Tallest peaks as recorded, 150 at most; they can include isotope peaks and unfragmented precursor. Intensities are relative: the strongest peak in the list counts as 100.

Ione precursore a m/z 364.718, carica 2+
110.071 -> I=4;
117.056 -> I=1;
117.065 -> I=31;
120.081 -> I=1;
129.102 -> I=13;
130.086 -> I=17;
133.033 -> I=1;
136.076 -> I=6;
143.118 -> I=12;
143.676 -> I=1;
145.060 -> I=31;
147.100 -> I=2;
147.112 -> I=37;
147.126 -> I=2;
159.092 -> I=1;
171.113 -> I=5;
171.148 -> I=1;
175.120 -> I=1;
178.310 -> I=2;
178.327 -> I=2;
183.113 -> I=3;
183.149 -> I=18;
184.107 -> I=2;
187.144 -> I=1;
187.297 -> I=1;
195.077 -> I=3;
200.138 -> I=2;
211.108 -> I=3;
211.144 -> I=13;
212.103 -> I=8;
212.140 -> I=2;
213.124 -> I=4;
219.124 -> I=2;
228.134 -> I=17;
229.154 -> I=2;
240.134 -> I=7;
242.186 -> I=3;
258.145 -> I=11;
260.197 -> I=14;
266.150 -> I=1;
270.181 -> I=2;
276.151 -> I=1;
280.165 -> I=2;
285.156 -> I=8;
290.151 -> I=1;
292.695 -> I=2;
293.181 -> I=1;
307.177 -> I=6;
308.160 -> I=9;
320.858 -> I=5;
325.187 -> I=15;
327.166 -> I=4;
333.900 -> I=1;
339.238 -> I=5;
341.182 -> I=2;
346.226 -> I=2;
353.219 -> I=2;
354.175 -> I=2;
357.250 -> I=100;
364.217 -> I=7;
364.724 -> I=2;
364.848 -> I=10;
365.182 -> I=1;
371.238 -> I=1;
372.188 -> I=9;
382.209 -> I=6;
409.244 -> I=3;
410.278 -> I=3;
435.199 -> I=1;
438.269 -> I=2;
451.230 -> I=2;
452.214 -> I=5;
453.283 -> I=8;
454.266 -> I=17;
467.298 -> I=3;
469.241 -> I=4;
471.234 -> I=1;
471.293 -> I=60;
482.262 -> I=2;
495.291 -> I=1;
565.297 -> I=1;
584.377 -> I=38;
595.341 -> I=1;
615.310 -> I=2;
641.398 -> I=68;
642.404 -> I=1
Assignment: SGLNPLK
Match probability: 0.99
Lower-ranked matches: none close
Modifications: none
Formula: C32H57N9O10
Cleavages seen: 6 of 6
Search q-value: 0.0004
Neutral mass: 727.421 Da
Residues whose order the peaks leave open: none
Ion assignments: 117.065 a2 | 129.102 y1-18 | 130.086 y1-17 | 143.118 int(GL-28) | 145.060 b2 | 147.112 y1 | 171.113 int(GL) | 183.149 int(PL-28) | 184.107 int(NP-28) | 200.138 int(LN-28) | 211.144 int(PL) | 212.103 int(NP) | 228.134 int(LN) | 240.134 b3-18 | 242.186 y2-18 | 258.145 b3 | 260.197 y2 | 285.156 int(GLN) | 292.695 y5(2+) | 325.187 int(LNP) | 339.238 y3-18 | 354.175 b4-18 | 357.250 y3 | 372.188 b4 | 382.209 int(GLNP) | 438.269 int(LNPL) | 451.230 b5-18 | 452.214 b5-17 | 453.283 y4-18 | 454.266 y4-17 | 469.241 b5 | 471.293 y4 | 565.297 b6-17 | 584.377 y5 | 641.398 y6 | 642.404 y6+i

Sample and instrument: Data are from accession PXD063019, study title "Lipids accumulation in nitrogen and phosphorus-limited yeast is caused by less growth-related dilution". The study's record names Yarrowia lipolytica and Rhodotorula toruloides. The digestion used trypsin. Fragmentation type: HCD.